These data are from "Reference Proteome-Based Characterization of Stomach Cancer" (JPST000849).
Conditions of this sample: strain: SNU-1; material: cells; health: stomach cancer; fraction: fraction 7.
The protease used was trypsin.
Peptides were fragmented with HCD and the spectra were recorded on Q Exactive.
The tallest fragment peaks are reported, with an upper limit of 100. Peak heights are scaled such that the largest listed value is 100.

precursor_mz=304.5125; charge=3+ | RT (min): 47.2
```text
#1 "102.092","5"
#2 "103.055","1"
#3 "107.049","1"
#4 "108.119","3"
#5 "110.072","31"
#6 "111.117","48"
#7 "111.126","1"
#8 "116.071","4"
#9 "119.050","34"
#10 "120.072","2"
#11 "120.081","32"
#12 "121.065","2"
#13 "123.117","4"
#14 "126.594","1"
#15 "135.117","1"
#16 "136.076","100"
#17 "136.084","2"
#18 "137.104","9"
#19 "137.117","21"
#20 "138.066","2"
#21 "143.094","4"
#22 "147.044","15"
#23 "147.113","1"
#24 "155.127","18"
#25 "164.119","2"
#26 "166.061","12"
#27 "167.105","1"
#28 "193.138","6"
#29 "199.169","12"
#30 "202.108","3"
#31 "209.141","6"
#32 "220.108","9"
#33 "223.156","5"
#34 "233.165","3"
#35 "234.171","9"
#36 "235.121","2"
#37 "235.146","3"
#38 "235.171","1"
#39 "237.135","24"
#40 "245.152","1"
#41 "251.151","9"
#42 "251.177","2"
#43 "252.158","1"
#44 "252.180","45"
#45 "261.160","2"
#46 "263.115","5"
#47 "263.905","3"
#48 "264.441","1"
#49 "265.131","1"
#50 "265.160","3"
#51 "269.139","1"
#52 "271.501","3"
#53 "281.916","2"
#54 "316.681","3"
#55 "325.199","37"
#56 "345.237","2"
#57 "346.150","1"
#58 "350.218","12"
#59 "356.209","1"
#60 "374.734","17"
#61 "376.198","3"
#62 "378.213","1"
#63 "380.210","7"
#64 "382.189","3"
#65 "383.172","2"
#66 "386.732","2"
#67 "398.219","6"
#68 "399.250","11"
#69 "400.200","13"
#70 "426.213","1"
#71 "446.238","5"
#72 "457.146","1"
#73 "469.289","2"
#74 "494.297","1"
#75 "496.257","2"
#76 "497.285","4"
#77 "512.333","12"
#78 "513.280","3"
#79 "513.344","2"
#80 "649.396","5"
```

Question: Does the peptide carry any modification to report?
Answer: Modified: yes (a heavy SILAC label on K7).

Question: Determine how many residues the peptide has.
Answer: The peptide has 7 residues.

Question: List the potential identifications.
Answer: {"YVHLFPK[Label:13C(6)15N(2)]": "99%"}

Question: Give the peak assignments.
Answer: y1 at 155.127, y2 at 252.180, y2^2 at 126.594, y3 at 399.250, y4 at 512.333, y5 at 649.396, y5^2 at 325.199, y6^2 at 374.734, b3 at 400.200, b4 at 513.280, y1-H2O at 137.117, y2-H2O at 234.171, b3-H2O at 382.189, a2 at 235.146, int(VH-CO) at 209.141, int(HL-CO) at 223.156, int(LF-CO) at 233.165, int(VH) at 237.135, int(HL) at 251.151, int(LF) at 261.160, int(VHL) at 350.218, int(HLF) at 398.219, int(VHLF) at 497.285, immonium H at 110.072, immonium F at 120.081, immonium Y at 136.076

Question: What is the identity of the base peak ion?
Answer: You are looking at immonium Y at m/z 136.076, which corresponds to the immonium ion of tyrosine.